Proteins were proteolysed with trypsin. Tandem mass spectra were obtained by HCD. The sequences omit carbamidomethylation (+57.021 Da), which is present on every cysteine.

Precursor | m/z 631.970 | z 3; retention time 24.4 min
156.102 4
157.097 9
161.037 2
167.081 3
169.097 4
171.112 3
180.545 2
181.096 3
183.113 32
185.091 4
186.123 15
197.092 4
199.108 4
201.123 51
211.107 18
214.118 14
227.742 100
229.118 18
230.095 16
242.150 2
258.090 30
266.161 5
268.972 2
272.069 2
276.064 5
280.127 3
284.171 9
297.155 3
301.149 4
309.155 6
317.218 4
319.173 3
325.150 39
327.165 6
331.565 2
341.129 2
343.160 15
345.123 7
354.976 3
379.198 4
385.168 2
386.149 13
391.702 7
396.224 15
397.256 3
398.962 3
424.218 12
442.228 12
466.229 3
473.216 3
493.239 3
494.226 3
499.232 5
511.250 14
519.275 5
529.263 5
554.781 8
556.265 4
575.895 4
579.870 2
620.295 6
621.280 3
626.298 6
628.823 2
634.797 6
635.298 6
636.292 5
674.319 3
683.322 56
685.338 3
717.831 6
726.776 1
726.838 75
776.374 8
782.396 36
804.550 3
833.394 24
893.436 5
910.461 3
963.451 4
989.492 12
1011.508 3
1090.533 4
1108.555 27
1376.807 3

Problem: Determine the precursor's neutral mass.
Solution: From (m/z − 1.00728) × 3 we get 1892.888 Da.

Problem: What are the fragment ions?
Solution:
284.171  y2 +HK
397.256  y3 +L
685.338  y5 +CQ
782.396  y6 +P
391.702  y6^2+
910.461  y7 +Q
1011.508  y8 +T
1108.555  y9 +P
554.781  y9^2+
634.797  y10^2+ +C
683.322  y11^2+ +P
726.838  y12^2+ +S
776.374  y13^2+ +V
833.394  y14^2+ +N
229.118  b2 +EV
343.160  b3 +N
442.228  b4 +V
529.263  b5 +S
266.161  y2-H2O
893.436  y7-NH3
674.319  y11-H2O^2+
717.831  y12-H2O^2+
211.107  b2-H2O
325.150  b3-H2O
424.218  b4-H2O
511.250  b5-H2O
201.123  a2
626.298  p-NH3^3+
157.097  int. SP-CO
167.081  int. SP-H2O
171.112  int. PT-CO
181.096  int. PT-H2O
185.091  int. SP
186.123  int. VN-CO
199.108  int. PT
214.118  int. VN
230.095  int. PC-CO
242.150  int. QL
258.090  int. PC
301.149  int. NVS
309.155  int. PTQ-H2O
327.165  int. PTQ
345.123  int. SPC
386.149  int. QPC
499.232  int. PCQL
636.292  int. PCQLH
635.298  y10^2+ isotope

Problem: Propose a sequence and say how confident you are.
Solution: EVNVSPCPTQPCQLHK
P(correct): 0.99

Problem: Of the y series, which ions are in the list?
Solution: y2, y3, y5, y6, y7, y8, y9, y10, y11, y12, y13 and y14.

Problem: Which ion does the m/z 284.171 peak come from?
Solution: mz=284.171; ion=y2; description=the last 2 residues (HK), charge 1+

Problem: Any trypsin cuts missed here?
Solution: No missed sites.